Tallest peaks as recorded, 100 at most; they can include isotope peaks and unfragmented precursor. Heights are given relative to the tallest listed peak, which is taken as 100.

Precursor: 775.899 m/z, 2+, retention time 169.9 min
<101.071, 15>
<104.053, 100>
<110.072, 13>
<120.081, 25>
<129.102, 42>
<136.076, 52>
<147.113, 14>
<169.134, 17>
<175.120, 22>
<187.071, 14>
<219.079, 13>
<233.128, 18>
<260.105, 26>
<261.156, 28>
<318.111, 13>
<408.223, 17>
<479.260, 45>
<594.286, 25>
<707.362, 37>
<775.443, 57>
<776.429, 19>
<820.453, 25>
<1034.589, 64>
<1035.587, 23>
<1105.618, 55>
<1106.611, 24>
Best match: ADMQATLLLDAFNK
Reliability: near certain, 99%
Competing matches: -
Formula: C68H111N17O22S | Calculated monoisotopic mass: 1549.7810 Da | Matched intensity: 66% | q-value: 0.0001
Peak annotations: 147.113 is y1; 261.156 is y2; 408.223 is y3; 479.260 is y4; 594.286 is y5; 820.453 is y7; 1034.589 is y9; 1105.618 is y10; 187.071 is b2; 318.111 is b3; 129.102 is y1-18; 260.105 is int. MQ; 101.071 is Imm-Q; 104.053 is Imm-M; 120.081 is Imm-F; 1035.587 is y9 isotope

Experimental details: Digestion was done with trypsin. Instrument | Q Exactive.